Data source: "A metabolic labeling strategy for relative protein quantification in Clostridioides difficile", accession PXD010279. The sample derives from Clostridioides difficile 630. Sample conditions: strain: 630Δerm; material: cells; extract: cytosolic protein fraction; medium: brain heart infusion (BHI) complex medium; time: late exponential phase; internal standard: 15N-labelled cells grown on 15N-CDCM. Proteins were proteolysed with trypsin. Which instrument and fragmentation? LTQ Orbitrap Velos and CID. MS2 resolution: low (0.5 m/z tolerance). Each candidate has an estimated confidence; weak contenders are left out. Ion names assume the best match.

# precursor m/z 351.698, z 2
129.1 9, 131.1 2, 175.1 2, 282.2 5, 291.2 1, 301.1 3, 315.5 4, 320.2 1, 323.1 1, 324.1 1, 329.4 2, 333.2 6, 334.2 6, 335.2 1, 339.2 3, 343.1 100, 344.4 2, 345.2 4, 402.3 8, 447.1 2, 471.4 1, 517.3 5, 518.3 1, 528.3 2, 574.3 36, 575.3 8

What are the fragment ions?
| m/z | ion |
|---|---|
| 343.1 | precursor-H2O^2+ |
| 574.3 | y6 |
| 129.1 | y2-H2O^2+ or y2-NH3^2+ |
| 575.3 | y6 isotope |
| 402.3 | y4 |
| 517.3 | y5 |
| 345.2 | y3 |
| 301.1 | b3 |
| 528.3 | b6 |
| 175.1 | y1 |
| 518.3 | y5 isotope |

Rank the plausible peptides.
- KGDGAVR: firm

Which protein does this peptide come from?
Formate--tetrahydrofolate ligase (fhs, Q189R2), residues 185 to 191.

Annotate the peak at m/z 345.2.
Assignment for m/z 345.2: y3, i.e. the last 3 residues (AVR), charge 1+.